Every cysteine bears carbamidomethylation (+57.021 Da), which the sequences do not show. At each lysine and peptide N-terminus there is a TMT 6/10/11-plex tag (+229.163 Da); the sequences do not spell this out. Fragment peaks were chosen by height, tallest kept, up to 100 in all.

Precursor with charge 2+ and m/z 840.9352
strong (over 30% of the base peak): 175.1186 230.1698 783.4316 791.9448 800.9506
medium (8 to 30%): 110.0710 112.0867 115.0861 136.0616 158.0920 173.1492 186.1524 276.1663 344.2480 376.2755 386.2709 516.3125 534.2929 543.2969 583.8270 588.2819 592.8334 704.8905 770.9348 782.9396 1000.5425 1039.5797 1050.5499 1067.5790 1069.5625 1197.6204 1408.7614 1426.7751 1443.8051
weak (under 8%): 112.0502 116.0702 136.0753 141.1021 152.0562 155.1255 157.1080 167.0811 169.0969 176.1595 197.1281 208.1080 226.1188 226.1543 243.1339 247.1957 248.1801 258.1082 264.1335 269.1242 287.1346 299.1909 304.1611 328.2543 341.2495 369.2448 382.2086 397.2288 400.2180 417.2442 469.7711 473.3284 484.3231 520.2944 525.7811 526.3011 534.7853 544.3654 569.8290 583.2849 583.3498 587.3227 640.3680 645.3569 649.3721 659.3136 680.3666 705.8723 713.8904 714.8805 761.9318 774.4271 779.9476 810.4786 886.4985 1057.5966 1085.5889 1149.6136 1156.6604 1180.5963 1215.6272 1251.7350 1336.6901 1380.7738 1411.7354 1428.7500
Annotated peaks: 112.09 is imm(R-NH3); 157.11 is y1-H2O; 158.09 is y1-NH3; 175.12 is y1; 230.17 is intact tag; 287.13 is y2-NH3; 304.16 is y2; 386.27 is b1; 400.22 is y3-NH3; 417.24 is y3; 469.77 is b6-H3PO4^2+; 516.31 is y4; 534.29 is b7-H3PO4^2+; 583.28 is b7^2+; 583.35 is b3-H3PO4; 583.83 is b8-H3PO4^2+; 640.37 is b9-H3PO4^2+; 645.36 is y5; 704.89 is b10-H3PO4^2+; 791.94 is precursor-H3PO4^2+; 810.48 is b5-H3PO4; 886.50 is y7; 1000.54 is y8; 1067.58 is b7-H3PO4; 1069.56 is y9-H3PO4; 1197.62 is y10-H3PO4; 1408.76 is b10-H3PO4
Possible peptides:
1) RQS(ph)NLQEVLER [confident, 99%]
Error: -0.0 ppm
Explained intensity: 43%

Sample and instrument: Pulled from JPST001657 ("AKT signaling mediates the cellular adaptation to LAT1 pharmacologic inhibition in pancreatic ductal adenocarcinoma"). The sample comes from Homo sapiens. The protease used was trypsin. Measured on Q Exactive.